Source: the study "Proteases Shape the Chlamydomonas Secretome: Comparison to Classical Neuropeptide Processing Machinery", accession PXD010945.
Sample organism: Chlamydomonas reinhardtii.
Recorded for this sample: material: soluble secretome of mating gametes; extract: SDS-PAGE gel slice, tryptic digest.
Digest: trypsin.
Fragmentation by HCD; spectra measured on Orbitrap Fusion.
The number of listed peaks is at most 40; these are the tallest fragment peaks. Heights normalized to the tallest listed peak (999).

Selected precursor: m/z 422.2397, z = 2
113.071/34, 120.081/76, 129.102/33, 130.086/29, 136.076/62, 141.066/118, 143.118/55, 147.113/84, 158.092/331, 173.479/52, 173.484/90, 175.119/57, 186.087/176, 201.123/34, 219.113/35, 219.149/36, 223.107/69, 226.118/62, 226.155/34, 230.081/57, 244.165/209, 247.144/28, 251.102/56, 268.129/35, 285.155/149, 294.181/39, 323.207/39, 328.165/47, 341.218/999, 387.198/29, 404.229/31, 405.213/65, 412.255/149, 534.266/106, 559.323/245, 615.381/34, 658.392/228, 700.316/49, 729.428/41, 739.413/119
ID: NAVFAPPK (very strong)
Modifications: none
Formula: C40H62N10O10
Calculated monoisotopic mass: 842.4650 Da
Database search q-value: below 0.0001
From protein: glucose-6-phosphate 1-epimerase (CHLRE_07g347100v5, A8ITZ0)
Protein positions: 43-50
Organism: Chlamydomonas reinhardtii
Fragment assignments: Imm-F at 120.081; y(1)-H2O at 129.102; y(1)-NH3 at 130.086; y(1) at 147.113; a(2) at 158.092; b(2) at 186.087; int(FA) at 219.113; int(VF-CO) at 219.149; y(2)-H2O at 226.155; y(2) at 244.165; int(VF) at 247.144; b(3)-NH3 at 268.129; b(3) at 285.155; y(3)-H2O at 323.207; y(3) at 341.218; y(4) at 412.255; y(5) at 559.323; y(6) at 658.392; y(7) at 729.428